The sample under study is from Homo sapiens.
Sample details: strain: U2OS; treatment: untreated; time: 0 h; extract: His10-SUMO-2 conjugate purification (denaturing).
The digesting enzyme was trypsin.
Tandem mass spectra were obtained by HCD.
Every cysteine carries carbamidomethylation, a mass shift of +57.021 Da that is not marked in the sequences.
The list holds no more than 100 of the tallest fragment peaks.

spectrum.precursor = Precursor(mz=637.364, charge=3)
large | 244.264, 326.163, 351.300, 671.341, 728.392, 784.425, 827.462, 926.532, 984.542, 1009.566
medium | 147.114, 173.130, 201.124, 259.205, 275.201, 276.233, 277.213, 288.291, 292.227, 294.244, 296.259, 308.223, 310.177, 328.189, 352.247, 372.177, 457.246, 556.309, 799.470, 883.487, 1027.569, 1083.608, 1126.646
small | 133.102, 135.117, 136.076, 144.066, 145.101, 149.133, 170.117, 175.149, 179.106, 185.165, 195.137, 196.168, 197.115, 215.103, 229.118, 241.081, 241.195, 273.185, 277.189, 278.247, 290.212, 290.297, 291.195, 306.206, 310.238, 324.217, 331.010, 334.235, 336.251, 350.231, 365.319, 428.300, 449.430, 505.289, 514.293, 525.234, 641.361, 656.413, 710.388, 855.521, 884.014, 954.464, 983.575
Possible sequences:
1. [Acetyl]-TDLLRSVVTVIDVFYK	fairly confident, 90%
Formula: C89H144N20O26; Share of listed intensity explained: 58%; Backbone bonds with an ion: 13 of 15
What each peak is:
- y1+, 147.114
- y2+, 310.177
- y3+, 457.246
- y4+, 556.309
- y5+, 671.341
- y6+, 784.425
- y7+, 883.487
- y8+, 984.542
- y9+, 1083.608
- y15++, 884.014
- b1+, 144.066
- b3+, 372.177
- b5+, 641.361
- b6+, 728.392
- b7+, 827.462
- b8+, 926.532
- b9+, 1027.569
- b9++, 514.293
- b10+, 1126.646
- b2-H2O+, 241.081
- b6-H2O+, 710.388
- b9-H2O+, 1009.566
- b9-H2O++, 505.289
- a7+, 799.470
- internal VT-CO, 173.130
- internal VT, 201.124
- internal DV, 215.103
- internal DL, 229.118
- internal VID, 328.189
- internal DVFY, 525.234
- imm Y, 136.076